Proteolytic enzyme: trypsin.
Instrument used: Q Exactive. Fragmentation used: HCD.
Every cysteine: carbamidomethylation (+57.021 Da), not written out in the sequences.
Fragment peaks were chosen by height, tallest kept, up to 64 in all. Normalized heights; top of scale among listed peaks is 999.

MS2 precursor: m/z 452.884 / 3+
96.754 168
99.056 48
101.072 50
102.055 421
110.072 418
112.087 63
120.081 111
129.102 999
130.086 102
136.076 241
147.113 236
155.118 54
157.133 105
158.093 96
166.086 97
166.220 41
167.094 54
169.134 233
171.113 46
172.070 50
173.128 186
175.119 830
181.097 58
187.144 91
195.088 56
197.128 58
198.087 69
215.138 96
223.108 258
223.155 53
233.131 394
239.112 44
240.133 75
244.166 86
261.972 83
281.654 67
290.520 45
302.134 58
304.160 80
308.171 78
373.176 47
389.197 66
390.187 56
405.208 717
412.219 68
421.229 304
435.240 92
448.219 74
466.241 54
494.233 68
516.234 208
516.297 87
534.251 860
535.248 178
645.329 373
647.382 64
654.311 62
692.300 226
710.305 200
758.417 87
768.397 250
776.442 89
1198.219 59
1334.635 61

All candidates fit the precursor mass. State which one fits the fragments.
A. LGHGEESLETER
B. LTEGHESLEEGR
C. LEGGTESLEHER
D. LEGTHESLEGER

It's A: LGHGEESLETER. b and y ions matched to peaks: 8 for A, 3 for B, 2 for C and 3 for D.

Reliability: high, 99%
Identified fragments: 102.055 imm(E), 110.072 imm(H), 112.087 imm(R-NH3), 158.093 y1-NH3+, 171.113 b2+, 175.119 y1+, 304.160 y2+, 308.171 b3+, 405.208 y3+, 466.241 a5+, 494.233 b5+, 534.251 y4+, 692.300 b7-H2O+, 710.305 b7+